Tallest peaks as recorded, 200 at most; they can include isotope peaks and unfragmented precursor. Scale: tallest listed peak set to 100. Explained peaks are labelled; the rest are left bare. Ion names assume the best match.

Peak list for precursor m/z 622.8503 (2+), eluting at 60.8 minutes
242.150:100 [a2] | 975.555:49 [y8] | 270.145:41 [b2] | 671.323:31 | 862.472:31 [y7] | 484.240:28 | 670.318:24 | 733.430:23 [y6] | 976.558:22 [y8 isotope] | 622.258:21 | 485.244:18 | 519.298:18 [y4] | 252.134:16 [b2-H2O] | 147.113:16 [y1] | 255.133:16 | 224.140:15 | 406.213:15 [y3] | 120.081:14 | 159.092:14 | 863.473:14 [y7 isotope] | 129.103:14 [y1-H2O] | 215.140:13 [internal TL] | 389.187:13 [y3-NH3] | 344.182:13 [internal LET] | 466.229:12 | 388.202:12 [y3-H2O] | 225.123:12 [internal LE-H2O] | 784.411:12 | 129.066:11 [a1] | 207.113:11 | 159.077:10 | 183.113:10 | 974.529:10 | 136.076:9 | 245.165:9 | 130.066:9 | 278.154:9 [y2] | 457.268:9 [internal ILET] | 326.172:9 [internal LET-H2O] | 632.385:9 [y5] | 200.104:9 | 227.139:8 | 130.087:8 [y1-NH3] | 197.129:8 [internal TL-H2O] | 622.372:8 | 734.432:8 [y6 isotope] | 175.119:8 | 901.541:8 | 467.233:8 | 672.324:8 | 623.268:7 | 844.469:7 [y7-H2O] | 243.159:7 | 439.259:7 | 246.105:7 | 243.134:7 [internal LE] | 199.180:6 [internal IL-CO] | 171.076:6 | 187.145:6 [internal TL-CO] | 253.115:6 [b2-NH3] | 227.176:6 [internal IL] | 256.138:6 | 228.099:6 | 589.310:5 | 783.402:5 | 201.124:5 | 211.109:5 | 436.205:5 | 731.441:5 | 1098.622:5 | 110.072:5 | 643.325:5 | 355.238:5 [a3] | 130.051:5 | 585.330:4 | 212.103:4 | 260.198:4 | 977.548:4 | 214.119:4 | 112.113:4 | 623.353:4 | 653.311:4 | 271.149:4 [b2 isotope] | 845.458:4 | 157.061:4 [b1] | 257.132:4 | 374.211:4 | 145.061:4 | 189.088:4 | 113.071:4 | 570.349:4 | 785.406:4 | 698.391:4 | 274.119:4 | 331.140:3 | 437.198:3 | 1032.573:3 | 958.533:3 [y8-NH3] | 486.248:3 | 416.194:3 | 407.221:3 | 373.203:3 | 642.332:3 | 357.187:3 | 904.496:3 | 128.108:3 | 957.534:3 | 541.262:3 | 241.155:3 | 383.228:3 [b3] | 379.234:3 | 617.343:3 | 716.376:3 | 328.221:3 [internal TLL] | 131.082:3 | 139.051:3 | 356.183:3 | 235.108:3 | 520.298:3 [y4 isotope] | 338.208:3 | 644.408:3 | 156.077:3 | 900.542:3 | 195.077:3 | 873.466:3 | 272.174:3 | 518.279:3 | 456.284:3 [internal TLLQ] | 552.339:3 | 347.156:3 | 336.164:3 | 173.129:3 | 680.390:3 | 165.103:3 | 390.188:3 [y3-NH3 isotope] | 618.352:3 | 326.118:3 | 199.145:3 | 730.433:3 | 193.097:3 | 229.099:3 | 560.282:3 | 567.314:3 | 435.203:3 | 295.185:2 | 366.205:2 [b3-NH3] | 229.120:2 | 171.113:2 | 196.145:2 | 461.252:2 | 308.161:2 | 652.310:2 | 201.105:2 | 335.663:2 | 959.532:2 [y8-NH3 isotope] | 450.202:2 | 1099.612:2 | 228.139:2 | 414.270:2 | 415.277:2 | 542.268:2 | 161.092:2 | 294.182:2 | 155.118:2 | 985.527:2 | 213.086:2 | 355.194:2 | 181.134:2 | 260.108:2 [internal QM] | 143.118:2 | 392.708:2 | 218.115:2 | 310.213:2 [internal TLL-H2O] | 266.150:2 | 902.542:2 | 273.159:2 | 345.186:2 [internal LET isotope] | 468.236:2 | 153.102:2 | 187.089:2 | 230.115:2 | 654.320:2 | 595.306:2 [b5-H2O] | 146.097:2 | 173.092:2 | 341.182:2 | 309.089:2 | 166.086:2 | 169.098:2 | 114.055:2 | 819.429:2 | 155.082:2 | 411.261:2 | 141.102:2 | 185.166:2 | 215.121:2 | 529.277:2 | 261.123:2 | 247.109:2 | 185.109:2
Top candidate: [Acetyl]-NILETLLQMK
ID confidence: fair, 75%
Competing matches: something unlisted (speculative, 25%)

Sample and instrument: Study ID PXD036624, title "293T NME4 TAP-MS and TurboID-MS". The biological source of the sample is Homo sapiens. Experimental condition: strain: HEK293T; material: cells; treatment: bait: NME4. Digestion was done with trypsin. The instrument in this experiment was Q Exactive HF; ions were fragmented by HCD.